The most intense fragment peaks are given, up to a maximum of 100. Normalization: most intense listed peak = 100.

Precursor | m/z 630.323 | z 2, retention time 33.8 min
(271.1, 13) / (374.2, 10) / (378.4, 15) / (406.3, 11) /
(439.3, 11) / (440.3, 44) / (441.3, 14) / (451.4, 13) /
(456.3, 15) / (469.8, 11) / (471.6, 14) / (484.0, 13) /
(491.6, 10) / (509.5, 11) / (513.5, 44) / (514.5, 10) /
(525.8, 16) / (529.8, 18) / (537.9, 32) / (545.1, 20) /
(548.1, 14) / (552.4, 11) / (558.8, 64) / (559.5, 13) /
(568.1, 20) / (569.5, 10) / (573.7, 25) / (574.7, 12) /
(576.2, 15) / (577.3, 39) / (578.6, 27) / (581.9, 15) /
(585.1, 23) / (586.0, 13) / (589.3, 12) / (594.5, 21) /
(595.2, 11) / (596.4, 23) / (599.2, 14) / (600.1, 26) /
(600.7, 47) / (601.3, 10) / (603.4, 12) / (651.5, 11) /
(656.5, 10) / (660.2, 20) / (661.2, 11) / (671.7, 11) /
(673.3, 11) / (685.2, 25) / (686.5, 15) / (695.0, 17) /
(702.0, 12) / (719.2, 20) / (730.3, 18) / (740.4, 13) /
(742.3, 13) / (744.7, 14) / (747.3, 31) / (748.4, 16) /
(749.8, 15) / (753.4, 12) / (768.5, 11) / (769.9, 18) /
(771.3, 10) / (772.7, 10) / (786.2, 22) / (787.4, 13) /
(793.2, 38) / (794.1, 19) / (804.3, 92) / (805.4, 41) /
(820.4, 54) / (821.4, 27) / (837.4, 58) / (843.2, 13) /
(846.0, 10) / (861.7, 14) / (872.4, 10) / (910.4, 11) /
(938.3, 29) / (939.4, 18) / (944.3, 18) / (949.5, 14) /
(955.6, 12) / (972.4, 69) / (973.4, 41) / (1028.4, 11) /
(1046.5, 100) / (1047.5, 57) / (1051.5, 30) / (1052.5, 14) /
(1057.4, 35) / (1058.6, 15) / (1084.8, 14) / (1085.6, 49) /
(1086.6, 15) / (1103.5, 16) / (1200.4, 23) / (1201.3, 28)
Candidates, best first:
#1 [Carbamidomethyl]-RPEC[Carbamidomethyl]FGPALR (confidence 65%)
Precursor neutral mass: 1258.631 Da
Ions assigned:
m/z 1046.5: y9
m/z 804.3: b6
m/z 972.4: b8
m/z 1047.5: y9 13C
m/z 820.4: y7
m/z 1085.6: b9
m/z 513.5: y5
m/z 440.3: b3
m/z 805.4: b6 13C
m/z 973.4: b8 13C
m/z 747.3: b5
m/z 821.4: y7 13C
m/z 600.1: b4
m/z 660.2: y6
m/z 730.3: b5-NH3
m/z 748.4: b5 13C
m/z 1086.6: b9 13C
m/z 456.3: y4
m/z 949.5: y8
m/z 441.3: b3 13C
m/z 661.2: y6 13C
m/z 514.5: y5 13C

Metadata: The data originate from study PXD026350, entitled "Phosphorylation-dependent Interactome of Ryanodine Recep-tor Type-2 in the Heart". Species: Mus musculus. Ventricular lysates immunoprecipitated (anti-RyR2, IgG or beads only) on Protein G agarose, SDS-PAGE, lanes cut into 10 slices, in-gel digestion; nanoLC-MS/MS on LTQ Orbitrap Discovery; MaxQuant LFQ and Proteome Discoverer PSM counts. Conditions of this sample: material: heart ventricle lysate. Digestion enzyme: trypsin. The instrument was LTQ Orbitrap Discovery, and the fragmentation method was CID. Fragment m/z values are accurate only to about 0.5.